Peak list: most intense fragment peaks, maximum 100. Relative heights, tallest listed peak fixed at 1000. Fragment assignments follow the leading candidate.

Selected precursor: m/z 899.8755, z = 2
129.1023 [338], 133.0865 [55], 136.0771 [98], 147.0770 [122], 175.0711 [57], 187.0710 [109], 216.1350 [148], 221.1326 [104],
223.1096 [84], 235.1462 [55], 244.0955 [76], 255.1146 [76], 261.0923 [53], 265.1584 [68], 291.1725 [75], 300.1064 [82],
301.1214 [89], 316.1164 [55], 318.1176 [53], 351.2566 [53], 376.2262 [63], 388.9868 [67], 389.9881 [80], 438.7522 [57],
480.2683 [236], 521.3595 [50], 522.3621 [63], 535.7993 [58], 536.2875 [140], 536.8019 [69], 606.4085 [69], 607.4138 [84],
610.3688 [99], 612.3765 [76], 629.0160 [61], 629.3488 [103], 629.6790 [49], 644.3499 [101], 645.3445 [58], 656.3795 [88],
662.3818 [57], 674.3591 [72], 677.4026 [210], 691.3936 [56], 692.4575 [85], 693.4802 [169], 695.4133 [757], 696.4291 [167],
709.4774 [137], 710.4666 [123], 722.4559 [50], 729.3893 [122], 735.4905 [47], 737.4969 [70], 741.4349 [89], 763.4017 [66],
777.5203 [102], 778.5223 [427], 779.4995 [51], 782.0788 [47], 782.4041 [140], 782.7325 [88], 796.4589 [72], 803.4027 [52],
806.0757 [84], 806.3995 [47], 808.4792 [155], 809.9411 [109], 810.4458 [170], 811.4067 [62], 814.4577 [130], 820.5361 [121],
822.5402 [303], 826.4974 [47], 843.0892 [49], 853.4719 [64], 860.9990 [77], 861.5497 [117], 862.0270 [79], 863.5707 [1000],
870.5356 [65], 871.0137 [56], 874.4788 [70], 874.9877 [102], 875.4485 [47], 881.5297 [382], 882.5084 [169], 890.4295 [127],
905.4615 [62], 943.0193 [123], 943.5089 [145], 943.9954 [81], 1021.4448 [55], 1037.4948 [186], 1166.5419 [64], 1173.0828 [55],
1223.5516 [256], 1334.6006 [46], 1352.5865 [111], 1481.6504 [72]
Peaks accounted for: {"674.3591": "y6", "803.4027": "y7 +E", "890.4295": "y8 +S", "1037.4948": "y9 +F", "1166.5419": "y10 +E", "1223.5516": "y11 +G", "1352.5865": "y12 +E", "1481.6504": "y13 +E", "187.0710": "b2 +EG", "318.1176": "b3 +M", "1334.6006": "y12-H2O", "300.1064": "b3-H2O"}
Call: EGMEEGEFSEAREDLA, probable
Elemental formula: C73H111N19O32S; Calculated monoisotopic mass: 1797.7363 Da; Precursor error: +0.1 ppm; Matched intensity: 11%; Cleavages seen: 9 of 15; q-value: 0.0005; Neutral mass: 1797.736 Da; Order taken from the database: E1-G2, A11-A16

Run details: Sample: Homo sapiens. The sample: material: blood serum; clinical group: healthy; extract: endogenous peptides (below 10 kDa ultrafiltrate, C18 desalted). Enzyme field: none; sample not digested. The instrument used was Q Exactive HF.